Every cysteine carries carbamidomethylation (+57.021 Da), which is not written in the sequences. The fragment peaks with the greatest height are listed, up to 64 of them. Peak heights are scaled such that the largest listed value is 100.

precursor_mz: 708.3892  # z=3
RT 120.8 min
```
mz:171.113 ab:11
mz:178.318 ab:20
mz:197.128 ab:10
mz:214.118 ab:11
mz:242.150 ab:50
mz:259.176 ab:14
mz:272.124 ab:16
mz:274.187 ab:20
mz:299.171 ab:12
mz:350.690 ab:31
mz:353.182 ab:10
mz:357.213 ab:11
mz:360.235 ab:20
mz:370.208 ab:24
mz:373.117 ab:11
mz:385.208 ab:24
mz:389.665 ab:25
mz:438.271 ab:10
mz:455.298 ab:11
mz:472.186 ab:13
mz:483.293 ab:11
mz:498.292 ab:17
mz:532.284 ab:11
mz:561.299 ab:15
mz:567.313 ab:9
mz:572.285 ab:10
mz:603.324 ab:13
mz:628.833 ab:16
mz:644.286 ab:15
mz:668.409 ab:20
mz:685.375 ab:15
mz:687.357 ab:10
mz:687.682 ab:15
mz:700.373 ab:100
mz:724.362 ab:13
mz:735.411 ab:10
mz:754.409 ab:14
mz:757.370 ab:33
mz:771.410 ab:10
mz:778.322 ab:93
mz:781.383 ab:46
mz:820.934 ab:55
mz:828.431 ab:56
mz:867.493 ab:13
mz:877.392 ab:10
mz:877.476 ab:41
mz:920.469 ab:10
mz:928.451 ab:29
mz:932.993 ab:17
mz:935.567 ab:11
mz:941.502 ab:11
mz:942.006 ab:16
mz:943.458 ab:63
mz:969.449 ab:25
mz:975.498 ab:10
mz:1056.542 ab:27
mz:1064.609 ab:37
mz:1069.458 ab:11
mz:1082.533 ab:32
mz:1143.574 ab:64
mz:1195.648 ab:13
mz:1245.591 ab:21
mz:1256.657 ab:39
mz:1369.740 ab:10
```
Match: AGLQLGDVILSIDGAPAGDGRK
Assignment confidence: 99%
Modified residues: none; Elemental formula: C91H155N27O31; Calculated mass: 2122.1382 Da; Precursor mass error: +3.5 ppm; Matched intensity: 56%; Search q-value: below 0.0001; Neutral mass: 2122.146 Da; Order taken from the database: A1-L3, G6-V8, G18-D19, G20-K22
Fragment annotation:
```
mz:171.113 ab:11 (GL internal)
mz:178.318 ab:20 (?)
mz:197.128 ab:10 (?)
mz:214.118 ab:11 (?)
mz:242.150 ab:50 (b3)
mz:259.176 ab:14 (?)
mz:272.124 ab:16 (GDV internal)
mz:274.187 ab:20 (?)
mz:299.171 ab:12 (GLQ internal)
mz:350.690 ab:31 (y7^2+)
mz:353.182 ab:10 (b4-NH3)
mz:357.213 ab:11 (?)
mz:360.235 ab:20 (y3)
mz:370.208 ab:24 (b4)
mz:373.117 ab:11 (?)
mz:385.208 ab:24 (LGDV internal)
mz:389.665 ab:25 (?)
mz:438.271 ab:10 (?)
mz:455.298 ab:11 (a5)
mz:472.186 ab:13 (?)
mz:483.293 ab:11 (b5)
mz:498.292 ab:17 (?)
mz:532.284 ab:11 (y5)
mz:561.299 ab:15 (?)
mz:567.313 ab:9 (?)
mz:572.285 ab:10 (y12^2+)
mz:603.324 ab:13 (y6)
mz:628.833 ab:16 (y13^2+)
mz:644.286 ab:15 (?)
mz:668.409 ab:20 (?)
mz:685.375 ab:15 (y14^2+)
mz:687.357 ab:10 (?)
mz:687.682 ab:15 (?)
mz:700.373 ab:100 (y7)
mz:724.362 ab:13 (?)
mz:735.411 ab:10 (?)
mz:754.409 ab:14 (b8)
mz:757.370 ab:33 (?)
mz:771.410 ab:10 (y8)
mz:778.322 ab:93 (?)
mz:781.383 ab:46 (?)
mz:820.934 ab:55 (y17^2+)
mz:828.431 ab:56 (y9)
mz:867.493 ab:13 (b9)
mz:877.392 ab:10 (?)
mz:877.476 ab:41 (y18^2+)
mz:920.469 ab:10 (?)
mz:928.451 ab:29 (?)
mz:932.993 ab:17 (y19-NH3^2+)
mz:935.567 ab:11 (?)
mz:941.502 ab:11 (y19^2+)
mz:942.006 ab:16 (y19^2+ iso1)
mz:943.458 ab:63 (y10)
mz:969.449 ab:25 (?)
mz:975.498 ab:10 (?)
mz:1056.542 ab:27 (y11)
mz:1064.609 ab:37 (?)
mz:1069.458 ab:11 (?)
mz:1082.533 ab:32 (?)
mz:1143.574 ab:64 (y12)
mz:1195.648 ab:13 (?)
mz:1245.591 ab:21 (?)
mz:1256.657 ab:39 (y13)
mz:1369.740 ab:10 (y14)
```

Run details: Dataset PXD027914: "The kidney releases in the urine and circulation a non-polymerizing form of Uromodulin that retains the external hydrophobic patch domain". The study asks whether a non-polymerizing form of uromodulin that keeps the external hydrophobic patch (THP+EHP) exists in urine and serum. Uromodulin was immunoprecipitated from human urine (after removing polymerizing THP) or from serum and digested with trypsin or chymotrypsin to map its C terminus by LC-MS/MS with different fragmentation modes. Experimental condition: organism: Homo sapiens; method: Orbitrap Fusion Lumos, trypsin digest, EThcD. The enzyme used for digestion was trypsin. Frag. method: HCD.